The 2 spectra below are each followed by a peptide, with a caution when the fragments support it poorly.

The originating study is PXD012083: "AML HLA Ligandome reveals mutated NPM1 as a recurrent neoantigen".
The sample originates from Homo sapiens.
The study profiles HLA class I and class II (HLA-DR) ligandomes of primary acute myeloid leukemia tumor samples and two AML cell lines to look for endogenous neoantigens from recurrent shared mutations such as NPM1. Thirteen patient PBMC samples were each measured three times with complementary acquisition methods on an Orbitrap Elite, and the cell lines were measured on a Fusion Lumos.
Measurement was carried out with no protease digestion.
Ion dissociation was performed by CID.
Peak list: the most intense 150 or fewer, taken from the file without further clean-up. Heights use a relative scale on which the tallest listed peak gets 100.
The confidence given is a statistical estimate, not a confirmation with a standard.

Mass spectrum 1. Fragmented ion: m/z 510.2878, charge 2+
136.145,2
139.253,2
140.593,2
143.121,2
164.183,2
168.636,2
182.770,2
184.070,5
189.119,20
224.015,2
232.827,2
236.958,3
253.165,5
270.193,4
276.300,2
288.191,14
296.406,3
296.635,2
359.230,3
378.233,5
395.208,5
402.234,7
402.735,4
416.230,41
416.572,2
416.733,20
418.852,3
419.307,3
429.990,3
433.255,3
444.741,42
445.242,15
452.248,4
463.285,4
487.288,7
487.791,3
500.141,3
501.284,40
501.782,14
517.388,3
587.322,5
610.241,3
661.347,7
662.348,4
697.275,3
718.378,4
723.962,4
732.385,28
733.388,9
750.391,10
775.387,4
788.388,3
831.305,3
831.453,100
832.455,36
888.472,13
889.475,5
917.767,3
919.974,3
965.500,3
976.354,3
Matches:
1) LRYPMAVGL (99%)
Calculated monoisotopic mass: 1018.5634 Da | Measured neutral mass: 1018.561 Da
Peak identities:
| m/z | ion |
|---|---|
| 253.165 | b2-17 |
| 270.193 | b2 |
| 288.191 | y3 |
| 359.230 | y4 |
| 416.230 | b7^2+ |
| 416.733 | b7^2+ isotope |
| 433.255 | b3 |
| 444.741 | b8^2+ |
| 445.242 | b8^2+ isotope |
| 501.284 | precursor-18^2+ |
| 501.782 | precursor-18^2+ isotope |
| 587.322 | y6 |
| 661.347 | b5 |
| 662.348 | b5 isotope |
| 732.385 | b6 |
| 733.388 | b6 isotope |
| 750.391 | y7 |
| 831.453 | b7 |
| 832.455 | b7 isotope |
| 888.472 | b8 |
| 889.475 | b8 isotope |

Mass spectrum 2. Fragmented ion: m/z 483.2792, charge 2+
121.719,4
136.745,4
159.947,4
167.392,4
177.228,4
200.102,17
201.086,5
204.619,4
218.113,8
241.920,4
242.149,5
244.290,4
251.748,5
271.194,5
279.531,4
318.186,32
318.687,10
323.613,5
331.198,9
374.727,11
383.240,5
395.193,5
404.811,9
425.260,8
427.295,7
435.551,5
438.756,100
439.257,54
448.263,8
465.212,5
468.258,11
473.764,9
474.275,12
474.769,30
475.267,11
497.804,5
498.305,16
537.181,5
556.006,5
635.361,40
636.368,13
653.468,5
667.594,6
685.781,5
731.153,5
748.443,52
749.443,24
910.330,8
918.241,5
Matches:
1) REIVHIQA (45%)
2) REIVHLQA (45%)
Mass alone cannot separate the I and L versions.
Measured neutral mass: 964.544 Da
Peak identities for the first candidate:
| m/z | ion |
|---|---|
| 200.102 | y2-18 |
| 201.086 | y2-17 |
| 218.113 | y2 |
| 242.149 | internal-IQ |
| 318.186 | b5^2+ |
| 318.687 | b5^2+ isotope |
| 331.198 | y3 |
| 374.727 | b6^2+ |
| 438.756 | b7^2+ |
| 439.257 | b7^2+ isotope |
| 468.258 | y4 |
| 474.275 | precursor-18^2+ |
| 474.769 | precursor-17^2+ |
| 475.267 | precursor-17^2+ isotope |
| 498.305 | b4 |
| 635.361 | b5 |
| 636.368 | b5 isotope |
| 748.443 | b6 |
| 749.443 | b6 isotope |